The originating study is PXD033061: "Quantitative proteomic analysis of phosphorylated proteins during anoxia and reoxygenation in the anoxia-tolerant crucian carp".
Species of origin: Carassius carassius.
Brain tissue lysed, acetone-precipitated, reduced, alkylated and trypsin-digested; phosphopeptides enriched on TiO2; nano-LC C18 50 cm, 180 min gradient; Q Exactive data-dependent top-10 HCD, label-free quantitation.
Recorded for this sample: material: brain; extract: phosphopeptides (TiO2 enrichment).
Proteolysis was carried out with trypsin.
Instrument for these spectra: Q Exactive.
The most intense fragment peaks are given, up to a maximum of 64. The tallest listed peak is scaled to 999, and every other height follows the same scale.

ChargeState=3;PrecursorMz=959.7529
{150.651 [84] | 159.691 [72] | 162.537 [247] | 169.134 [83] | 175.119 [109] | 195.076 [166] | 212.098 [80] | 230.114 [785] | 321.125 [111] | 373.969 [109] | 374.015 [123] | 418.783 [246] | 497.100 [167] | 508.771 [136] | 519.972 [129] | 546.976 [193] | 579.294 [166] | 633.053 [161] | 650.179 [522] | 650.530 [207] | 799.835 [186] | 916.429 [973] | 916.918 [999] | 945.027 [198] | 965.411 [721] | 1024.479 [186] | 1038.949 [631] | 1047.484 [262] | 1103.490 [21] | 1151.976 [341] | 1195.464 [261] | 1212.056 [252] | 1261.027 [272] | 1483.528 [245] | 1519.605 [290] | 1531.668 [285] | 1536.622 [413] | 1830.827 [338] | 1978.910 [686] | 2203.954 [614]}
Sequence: TQQSLQDFPVVDS[+79.9663]EEEEEKEFQR (confidence 90%)
Modified residues: phosphorylation on S13; Chemical formula: C119H182N31O50P; Error: -0.7 ppm; Intensity explained: 41%; Backbone bonds with an ion: 6 of 22; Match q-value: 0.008; Precursor neutral mass: 2876.237 Da; Stretches of unproven order: T1-Q2, Q3-D7, P9-D12, S13-K19, E20-Q22
Fragment annotation: y1 (175.119) | b2 (230.114) | y4 (579.294) | y15-H3PO4^2 (916.429) | y15^2 (965.411) | y16^2 (1038.949) | y17-H3PO4^2 (1047.484) | y18-NH3^2 (1151.976) | y11 (1519.605) | y16-H3PO4 (1978.910)